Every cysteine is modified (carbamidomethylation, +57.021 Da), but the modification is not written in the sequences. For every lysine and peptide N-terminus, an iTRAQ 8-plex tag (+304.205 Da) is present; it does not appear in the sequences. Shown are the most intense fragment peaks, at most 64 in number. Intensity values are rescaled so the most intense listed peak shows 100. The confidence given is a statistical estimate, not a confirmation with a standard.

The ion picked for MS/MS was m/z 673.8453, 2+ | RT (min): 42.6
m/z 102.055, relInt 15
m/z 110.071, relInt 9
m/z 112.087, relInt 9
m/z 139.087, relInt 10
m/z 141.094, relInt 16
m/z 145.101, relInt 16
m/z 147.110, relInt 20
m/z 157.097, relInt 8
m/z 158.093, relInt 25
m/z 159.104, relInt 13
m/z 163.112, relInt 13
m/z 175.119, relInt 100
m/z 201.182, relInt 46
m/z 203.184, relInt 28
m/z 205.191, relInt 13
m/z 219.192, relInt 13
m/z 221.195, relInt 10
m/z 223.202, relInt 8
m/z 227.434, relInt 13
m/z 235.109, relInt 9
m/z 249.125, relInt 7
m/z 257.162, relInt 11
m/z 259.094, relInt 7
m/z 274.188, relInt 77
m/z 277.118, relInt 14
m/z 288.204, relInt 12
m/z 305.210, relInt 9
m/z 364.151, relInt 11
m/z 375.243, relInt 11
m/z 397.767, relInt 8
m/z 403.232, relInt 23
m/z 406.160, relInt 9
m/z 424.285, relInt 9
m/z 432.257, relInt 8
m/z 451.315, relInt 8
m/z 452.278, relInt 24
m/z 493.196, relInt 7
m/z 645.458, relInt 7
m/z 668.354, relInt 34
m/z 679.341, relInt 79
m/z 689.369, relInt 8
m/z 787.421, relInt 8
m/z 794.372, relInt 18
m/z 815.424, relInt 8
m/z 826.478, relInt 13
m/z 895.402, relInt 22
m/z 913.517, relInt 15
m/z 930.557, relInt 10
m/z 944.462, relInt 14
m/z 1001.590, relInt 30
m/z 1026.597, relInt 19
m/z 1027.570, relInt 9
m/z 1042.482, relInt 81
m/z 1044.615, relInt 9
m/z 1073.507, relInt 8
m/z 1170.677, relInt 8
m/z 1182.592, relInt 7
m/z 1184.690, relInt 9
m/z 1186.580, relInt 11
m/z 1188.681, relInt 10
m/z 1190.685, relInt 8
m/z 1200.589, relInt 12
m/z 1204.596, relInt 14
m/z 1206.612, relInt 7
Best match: FTDFEEVR (99%)
Formula: C54[13C]7H91N14[15N]O19
Precursor error: -4.5 ppm
Backbone bonds with an ion: 7 of 7
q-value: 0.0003
Explained peaks: imm(E) = 102.055, imm(R-NH3) = 112.087, y1-NH3+ = 158.093, y1+ = 175.119, internal FE-CO = 249.125, y2-NH3+ = 257.162, internal EE = 259.094, y2+ = 274.188, internal FE = 277.118, cleaved tag = 305.210, internal TDF = 364.151, y3+ = 403.232, internal FEE = 406.160, a1+ = 424.285, b1+ = 452.278, internal TDFE = 493.196, b3+ = 668.354, y5+ = 679.341, y6+ = 794.372, b4+ = 815.424, y7+ = 895.402, b5+ = 944.462, b6+ = 1073.507

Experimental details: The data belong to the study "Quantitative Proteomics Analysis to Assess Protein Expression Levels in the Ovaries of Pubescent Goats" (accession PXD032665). Sample: Capra hircus. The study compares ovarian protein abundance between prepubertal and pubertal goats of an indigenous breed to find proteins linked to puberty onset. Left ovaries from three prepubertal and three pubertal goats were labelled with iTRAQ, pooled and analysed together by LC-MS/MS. Sample conditions: strain: Anhui white goat; material: ovary; itraq mix: prepubertal and pubertal ovaries. The protein sample was treated with trypsin for digestion. Instrument | Q Exactive HF.